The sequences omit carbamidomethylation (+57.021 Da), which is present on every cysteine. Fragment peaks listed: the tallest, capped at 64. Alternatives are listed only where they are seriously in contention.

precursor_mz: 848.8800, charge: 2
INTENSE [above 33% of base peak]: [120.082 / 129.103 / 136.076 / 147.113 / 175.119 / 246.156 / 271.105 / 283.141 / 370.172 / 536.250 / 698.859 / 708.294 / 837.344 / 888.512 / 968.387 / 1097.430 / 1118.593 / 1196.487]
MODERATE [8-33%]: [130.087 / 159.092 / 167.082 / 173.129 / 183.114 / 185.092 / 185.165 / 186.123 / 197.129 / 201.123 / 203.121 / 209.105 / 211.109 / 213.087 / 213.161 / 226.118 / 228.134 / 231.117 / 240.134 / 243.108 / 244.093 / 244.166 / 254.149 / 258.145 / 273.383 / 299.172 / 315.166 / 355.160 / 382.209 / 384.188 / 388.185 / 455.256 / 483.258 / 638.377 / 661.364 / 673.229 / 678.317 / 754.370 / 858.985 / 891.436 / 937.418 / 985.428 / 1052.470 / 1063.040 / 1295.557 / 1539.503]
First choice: ISGGSVVEMQ[+0.9840]GDEMTR
Estimated probability: 0.99
PTMs: deamidation on Q10
Chemical formula: C67H113N19O28S2
Calculated monoisotopic mass: 1695.7444 Da
Precursor mass error: +0.6 ppm
Bond coverage: 11 of 15
Precursor neutral mass: 1695.745 Da
Annotated peaks:
1097.43: y9
1196.49: y10
708.29: y6
175.12: y1
837.34: y7
968.39: y8
536.25: y4
315.17: b4
201.12: b2
1295.56: y11
173.13: a2
483.26: b6-18
384.19: b5-18
240.13: b3-18
183.11: b2-18
258.15: b3

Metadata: The sample comes from Homo sapiens. Recorded for this sample: material: colon mucosa biopsy (sigmoid); clinical group: ulcerative colitis (non-inflamed tissue); method: nanoLC C18, Q Exactive Plus, positive DDA, label-free. Proteolysis: trypsin. Frag. method: HCD.